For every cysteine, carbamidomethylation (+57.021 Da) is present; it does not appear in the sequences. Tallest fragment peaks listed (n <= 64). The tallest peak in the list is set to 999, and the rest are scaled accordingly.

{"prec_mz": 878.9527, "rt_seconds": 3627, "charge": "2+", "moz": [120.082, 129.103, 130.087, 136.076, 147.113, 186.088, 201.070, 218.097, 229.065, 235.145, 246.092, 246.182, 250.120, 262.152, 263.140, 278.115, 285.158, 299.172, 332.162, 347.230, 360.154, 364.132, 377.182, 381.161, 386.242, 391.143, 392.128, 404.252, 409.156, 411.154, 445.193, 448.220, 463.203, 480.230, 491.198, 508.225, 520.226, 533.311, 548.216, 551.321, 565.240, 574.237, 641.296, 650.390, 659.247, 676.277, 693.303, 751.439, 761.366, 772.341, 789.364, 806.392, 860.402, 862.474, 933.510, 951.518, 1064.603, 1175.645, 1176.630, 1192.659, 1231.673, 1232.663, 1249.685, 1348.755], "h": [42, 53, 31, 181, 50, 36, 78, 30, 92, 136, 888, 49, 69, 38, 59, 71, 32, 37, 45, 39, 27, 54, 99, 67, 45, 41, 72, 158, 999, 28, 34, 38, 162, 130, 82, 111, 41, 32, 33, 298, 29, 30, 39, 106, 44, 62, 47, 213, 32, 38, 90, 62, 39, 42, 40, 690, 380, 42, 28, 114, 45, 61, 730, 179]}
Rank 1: MNYVGQLAETVFGTVK (99%)
Elemental formula: C79H125N19O24S; Mass error: +2.4 ppm; Protein match: Phosphatidate phosphatase LPIN3 (LPIN3, Q9BQK8); Organism: Homo sapiens; Stretches of unproven order: M1-N2, A8-E9
Assignments:
mz,ion
147.113,y1
246.182,y2
347.230,y3
404.252,y4
551.321,y5
650.390,y6
751.439,y7
951.518,y9
1064.603,y10
1192.659,y11
1249.685,y12
1348.755,y13
246.092,b2
409.156,b3
508.225,b4
565.240,b5
693.303,b6
806.392,b7
129.103,y1-H2O
130.087,y1-NH3
386.242,y4-H2O
533.311,y5-H2O
862.474,y8-H2O
933.510,y9-H2O
1175.645,y11-NH3
1231.673,y12-H2O
1232.663,y12-NH3
229.065,b2-NH3
391.143,b3-H2O
392.128,b3-NH3
491.198,b4-NH3
548.216,b5-NH3
676.277,b6-NH3
789.364,b7-NH3
860.402,b8-NH3
218.097,a2
381.161,a3
480.230,a4
186.088,int GQ
235.145,int YV-CO
250.120,int NY-CO
263.140,int YV
278.115,int NY
285.158,int VGQ
299.172,int GQL
377.182,int NYV
448.220,int YVGQ
120.082,immonium F
136.076,immonium Y

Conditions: Taxonomy: Homo sapiens. Peptides were produced with trypsin as the protease. Precursors were fragmented using HCD.